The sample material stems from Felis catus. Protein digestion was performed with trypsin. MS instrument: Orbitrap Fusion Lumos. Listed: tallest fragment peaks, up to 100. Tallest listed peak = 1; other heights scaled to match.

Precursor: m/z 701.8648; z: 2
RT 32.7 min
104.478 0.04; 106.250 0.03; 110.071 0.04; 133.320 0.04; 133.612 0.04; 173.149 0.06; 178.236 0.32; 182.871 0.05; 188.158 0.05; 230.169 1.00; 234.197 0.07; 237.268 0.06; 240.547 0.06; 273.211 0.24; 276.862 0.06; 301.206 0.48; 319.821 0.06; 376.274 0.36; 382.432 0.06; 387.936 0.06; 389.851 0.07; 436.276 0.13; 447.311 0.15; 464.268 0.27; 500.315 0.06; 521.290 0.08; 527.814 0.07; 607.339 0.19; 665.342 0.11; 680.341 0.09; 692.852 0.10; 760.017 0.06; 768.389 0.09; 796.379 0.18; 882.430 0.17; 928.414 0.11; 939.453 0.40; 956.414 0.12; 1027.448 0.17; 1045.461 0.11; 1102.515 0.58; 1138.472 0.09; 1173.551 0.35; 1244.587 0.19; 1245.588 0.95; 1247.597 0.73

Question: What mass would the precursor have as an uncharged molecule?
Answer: By the relation M = (m/z − 1.00728) × 2, M is 1401.715 Da.

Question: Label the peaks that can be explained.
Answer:
y1	376.274
y2	447.311
y3	607.339
y6	882.430
y7	939.453
y8	1102.515
b1	301.206
b2	464.268
b3	521.290
b5	665.342
b6	796.379
b7	956.414
b8	1027.448
a1	273.211
a2	436.276
a6	768.389
a7	928.414
p-H2O 2+	692.852
tag ion	230.169

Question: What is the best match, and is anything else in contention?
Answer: [TMT6plex]-AYGGSMC[Carbamidomethyl]AK[TMT6plex] 99%